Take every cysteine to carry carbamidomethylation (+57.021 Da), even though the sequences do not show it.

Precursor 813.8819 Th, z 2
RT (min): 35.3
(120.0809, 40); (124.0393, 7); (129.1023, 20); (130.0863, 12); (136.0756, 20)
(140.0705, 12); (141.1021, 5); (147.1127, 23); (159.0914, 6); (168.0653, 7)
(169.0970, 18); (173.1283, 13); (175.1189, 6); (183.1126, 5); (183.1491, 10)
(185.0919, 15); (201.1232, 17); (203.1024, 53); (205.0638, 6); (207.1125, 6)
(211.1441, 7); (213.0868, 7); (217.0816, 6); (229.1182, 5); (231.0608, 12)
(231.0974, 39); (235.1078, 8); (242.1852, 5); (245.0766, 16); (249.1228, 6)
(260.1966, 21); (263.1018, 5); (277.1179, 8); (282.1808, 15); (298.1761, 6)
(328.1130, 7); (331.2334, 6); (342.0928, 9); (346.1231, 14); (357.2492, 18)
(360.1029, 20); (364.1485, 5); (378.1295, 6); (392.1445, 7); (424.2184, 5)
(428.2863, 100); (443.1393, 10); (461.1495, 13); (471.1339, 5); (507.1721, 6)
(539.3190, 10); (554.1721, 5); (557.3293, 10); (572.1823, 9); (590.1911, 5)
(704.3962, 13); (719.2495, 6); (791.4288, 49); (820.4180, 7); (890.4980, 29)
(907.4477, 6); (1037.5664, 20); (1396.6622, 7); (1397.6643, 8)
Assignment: TEDDEFVSFEPALK
ID confidence: 0.99
Elemental formula: C73H107N15O27
Precursor error: +1.9 ppm
Matched intensity: 77%
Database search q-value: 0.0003
Precursor neutral mass: 1625.749 Da
Annotated peaks: y4 (428.2863) | a2 (203.1024) | y7 (791.4288) | immonium F (120.0809) | b2 (231.0974) | y8 (890.4980) | y1 (147.1127) | y2 (260.1966) | y1-H2O (129.1023) | y9 (1037.5664) | int. EDD (360.1029) | int. PA (169.0970) | int. ED (245.0766) | int. PAL (282.1808) | b3 (346.1231) | b4 (461.1495) | y6 (704.3962) | int. DD (231.0608) | y1-NH3 (130.0863) | b4-H2O (443.1393) | y5-H2O (539.3190) | y5 (557.3293) | b5-H2O (572.1823) | int. EDD-H2O (342.0928) | int. SF (235.1078) | y12 13C (1397.6643) | int. EF (277.1179) | int. DEF (392.1445) | b2-H2O (213.0868) | b3-H2O (328.1130) | y12 (1396.6622) | int. SF-CO (207.1125) | b6-H2O (719.2495) | y3 (331.2334) | int. DDEF (507.1721) | int. EF-CO (249.1228) | int. ED-CO (217.0816) | int. SFE (364.1485) | y2-H2O (242.1852) | b5 (590.1911) | int. PA-CO (141.1021)

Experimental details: Digestion protease: trypsin. The mass spectrometer used was Q Exactive, with HCD as the fragmentation method.